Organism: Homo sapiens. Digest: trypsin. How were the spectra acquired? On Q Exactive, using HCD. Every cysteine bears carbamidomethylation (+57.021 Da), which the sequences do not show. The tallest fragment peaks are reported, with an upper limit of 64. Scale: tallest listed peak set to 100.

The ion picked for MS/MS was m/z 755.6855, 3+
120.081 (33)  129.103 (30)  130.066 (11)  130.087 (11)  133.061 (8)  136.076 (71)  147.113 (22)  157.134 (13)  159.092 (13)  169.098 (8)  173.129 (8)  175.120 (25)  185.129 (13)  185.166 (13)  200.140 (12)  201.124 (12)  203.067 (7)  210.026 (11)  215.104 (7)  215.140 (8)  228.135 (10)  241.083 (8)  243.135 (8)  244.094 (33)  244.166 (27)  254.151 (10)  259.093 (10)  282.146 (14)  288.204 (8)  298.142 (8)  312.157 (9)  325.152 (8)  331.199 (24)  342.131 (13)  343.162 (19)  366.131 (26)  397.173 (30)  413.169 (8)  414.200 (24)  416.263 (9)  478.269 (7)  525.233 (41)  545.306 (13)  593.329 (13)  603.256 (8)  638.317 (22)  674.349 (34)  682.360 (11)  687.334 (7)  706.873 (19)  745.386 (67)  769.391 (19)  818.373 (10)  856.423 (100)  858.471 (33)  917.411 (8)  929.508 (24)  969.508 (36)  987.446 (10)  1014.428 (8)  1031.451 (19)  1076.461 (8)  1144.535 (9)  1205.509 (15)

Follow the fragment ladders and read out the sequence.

The neutral mass is 2264.035 Da for the 3+ precursor at m/z 755.6855.

y ladder, read from the C-terminal end, beginning with water plus a proton (19.018):
y1 175.120: +156.102 = R
y2 288.204: +113.084 = L/I
y3 416.263: +128.059 = Q
y4 545.306: +129.043 = E
y5 674.349: +129.043 = E
y6 745.386: +71.037 = A
y7 858.471: +113.085 = L/I
y8 929.508: +71.037 = A
Whole peptide (MH+) minus the last y ion: 1335.53 = a gap (residues unknown)

b series read N-terminus first; origin at a proton (1.007):
b2 200.140: +199.133 = tentatively A + K, order unknown
b(n) 687.334: +487.194 = a gap (residues unknown)
b(n) 818.373: +131.039 = M
b(n) 1076.461: +258.088 = tentatively E + E
b(n) 1205.509: +129.048 = E

Across the two ladders, b 1205.509 to the complement of y 929.508: 131.03 = M

These steps get as far as [199.133][487.194]M[258.088]EMALAEEQLR, leaving the gaps open. L stands for leucine or isoleucine, which have the same mass.

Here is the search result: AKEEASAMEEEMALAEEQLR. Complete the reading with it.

Gap 199.133 -> AK (199.132)
Gap 487.194 -> EEASA (487.191)
Gap 258.088 -> EE (258.085)
Calculated mass 2264.030 Da; observed 2264.035 Da.

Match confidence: 99%
Fragment ions: y1 (175.12), b2 (200.14), y2 (288.20), b3-NH3 (312.16), y3 (416.26), y4 (545.31), b11++ (603.26), y5 (674.35), b7 (687.33), y6 (745.39), b8 (818.37), y7 (858.47), y8 (929.51), b10 (1076.46), b11 (1205.51)